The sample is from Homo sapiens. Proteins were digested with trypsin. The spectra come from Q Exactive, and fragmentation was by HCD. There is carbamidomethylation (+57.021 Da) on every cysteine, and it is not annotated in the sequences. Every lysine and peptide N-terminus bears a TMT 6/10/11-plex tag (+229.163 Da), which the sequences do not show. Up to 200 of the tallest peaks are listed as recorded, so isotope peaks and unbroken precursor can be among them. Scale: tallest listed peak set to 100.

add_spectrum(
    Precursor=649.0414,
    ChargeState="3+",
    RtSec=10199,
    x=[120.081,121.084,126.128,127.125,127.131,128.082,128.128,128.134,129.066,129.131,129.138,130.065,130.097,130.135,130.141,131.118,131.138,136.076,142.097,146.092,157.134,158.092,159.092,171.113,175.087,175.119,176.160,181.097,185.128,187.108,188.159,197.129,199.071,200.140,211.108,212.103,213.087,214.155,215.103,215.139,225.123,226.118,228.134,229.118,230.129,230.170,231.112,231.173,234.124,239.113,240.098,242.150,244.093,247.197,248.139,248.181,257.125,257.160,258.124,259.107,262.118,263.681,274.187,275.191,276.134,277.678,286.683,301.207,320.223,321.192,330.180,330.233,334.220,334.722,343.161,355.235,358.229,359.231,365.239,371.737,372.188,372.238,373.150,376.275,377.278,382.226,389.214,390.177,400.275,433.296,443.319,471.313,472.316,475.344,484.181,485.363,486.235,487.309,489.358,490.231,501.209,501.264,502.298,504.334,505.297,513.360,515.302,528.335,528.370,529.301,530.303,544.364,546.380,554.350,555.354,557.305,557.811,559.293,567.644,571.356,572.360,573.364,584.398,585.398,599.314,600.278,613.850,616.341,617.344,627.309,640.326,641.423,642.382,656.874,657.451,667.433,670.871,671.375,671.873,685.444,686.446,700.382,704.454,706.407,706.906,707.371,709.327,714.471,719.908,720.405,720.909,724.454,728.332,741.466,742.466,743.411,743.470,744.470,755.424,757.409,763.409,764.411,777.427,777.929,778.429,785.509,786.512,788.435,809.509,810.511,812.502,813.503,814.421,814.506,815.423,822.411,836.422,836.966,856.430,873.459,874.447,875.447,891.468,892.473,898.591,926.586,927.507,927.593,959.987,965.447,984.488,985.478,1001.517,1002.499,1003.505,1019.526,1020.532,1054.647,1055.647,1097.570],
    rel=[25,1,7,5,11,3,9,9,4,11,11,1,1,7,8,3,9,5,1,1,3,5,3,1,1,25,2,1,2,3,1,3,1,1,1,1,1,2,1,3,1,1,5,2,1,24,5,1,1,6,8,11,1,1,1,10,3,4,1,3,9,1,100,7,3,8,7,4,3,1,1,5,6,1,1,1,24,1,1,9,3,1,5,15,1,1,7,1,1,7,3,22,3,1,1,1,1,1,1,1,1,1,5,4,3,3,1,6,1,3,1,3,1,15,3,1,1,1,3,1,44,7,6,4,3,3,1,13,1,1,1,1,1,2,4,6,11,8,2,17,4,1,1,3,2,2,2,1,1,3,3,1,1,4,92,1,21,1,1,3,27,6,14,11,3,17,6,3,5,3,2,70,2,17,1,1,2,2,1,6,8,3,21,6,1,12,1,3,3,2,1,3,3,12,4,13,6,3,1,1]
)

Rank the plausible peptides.
QLTLGALQQFNLDVR 0.99

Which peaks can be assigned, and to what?
mz,ion
120.081,F immonium
121.084,F immonium 13C
126.128,tag reporter
127.125,tag reporter
127.131,tag reporter
128.128,tag reporter
128.134,tag reporter
129.066,int GA
129.131,tag reporter
129.138,tag reporter
130.135,tag reporter
130.141,tag reporter
131.138,tag reporter
157.134,int AL-CO
158.092,y1-NH3
171.113,int LG
175.119,y1
185.128,int AL
187.108,int DV-CO
197.129,int LT-H2O
200.140,int NL-CO
214.155,int LQ-CO
215.103,int DV
215.139,int LT
228.134,int NL
229.118,int LD
230.170,tag ion
231.173,tag ion 13C
234.124,int FN-CO
242.150,int LQ
248.139,int QF-CO
257.125,int QQ
257.160,y2-NH3
262.118,int FN
274.187,y2
275.191,y2 13C
276.134,int QF
330.233,a1
343.161,int NLD
355.235,int LGAL
358.229,b1
359.231,b1 13C
372.188,y3-NH3
389.214,y3
390.177,int QFN
443.319,a2
471.313,b2
472.316,b2 13C
490.231,int FNLD
501.264,y8-H2O 2+
502.298,y4
544.364,a3
554.350,b3-H2O
555.354,b3-H2O 13C
572.360,b3
573.364,b3 13C
599.314,y5-NH3
616.341,y5
617.344,y5 13C
657.451,a4
667.433,b4-H2O
685.444,b4
686.446,b4 13C
714.471,a5
724.454,b5-H2O
742.466,b5
743.470,b5 13C
744.470,b5 13C2
763.409,y6
764.411,y6 13C
785.509,a6
786.512,a6 13C
813.503,b6
814.506,b6 13C
873.459,y7-H2O
874.447,y7-NH3
875.447,y7-NH3 13C
891.468,y7
892.473,y7 13C
898.591,a7
926.586,b7
927.593,b7 13C
1001.517,y8-H2O
1002.499,y8-NH3
1003.505,y8-NH3 13C
1019.526,y8
1020.532,y8 13C
1054.647,b8
1055.647,b8 13C